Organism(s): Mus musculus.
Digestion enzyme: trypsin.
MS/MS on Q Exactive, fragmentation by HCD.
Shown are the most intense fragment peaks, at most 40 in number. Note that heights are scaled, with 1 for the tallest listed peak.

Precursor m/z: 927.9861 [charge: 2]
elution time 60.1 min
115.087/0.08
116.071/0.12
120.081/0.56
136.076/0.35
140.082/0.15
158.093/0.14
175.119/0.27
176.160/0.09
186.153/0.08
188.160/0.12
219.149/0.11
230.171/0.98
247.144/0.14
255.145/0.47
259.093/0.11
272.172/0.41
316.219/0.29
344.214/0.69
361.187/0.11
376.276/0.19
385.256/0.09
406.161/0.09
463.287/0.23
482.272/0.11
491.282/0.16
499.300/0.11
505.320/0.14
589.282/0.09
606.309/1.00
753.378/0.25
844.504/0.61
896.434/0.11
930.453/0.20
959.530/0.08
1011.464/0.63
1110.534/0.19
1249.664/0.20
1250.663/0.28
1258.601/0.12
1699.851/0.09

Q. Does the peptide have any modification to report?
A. Yes, record a TMT 6/10/11-plex tag on the N-terminus and methylation on E5.

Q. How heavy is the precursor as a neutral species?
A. Mass (neutral) 1853.958 Da, computed as (m/z − 1.00728) × 2.

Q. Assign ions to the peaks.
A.
imm. F	120.081
y1-NH3	158.093
y1	175.119
VF-CO internal	219.149
tag ion	230.171
VF internal	247.144
y2-NH3	255.145
E(me)D internal	259.093
y2	272.172
a1	316.219
b1	344.214
FVN internal	361.187
y3	385.256
DFE(me) internal	406.161
a2	463.287
y4-NH3	482.272
b2	491.282
y4	499.300
b3-NH3	589.282
b3	606.309
b4	753.378
y7	844.504
b5	896.434
y8	959.530
b6	1011.464
b7	1110.534
y10	1249.664
y10 13C	1250.663

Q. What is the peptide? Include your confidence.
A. {"(tmt)-NFDFE(me)DVFVNIPR": "90%"}

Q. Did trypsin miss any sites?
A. No site was missed.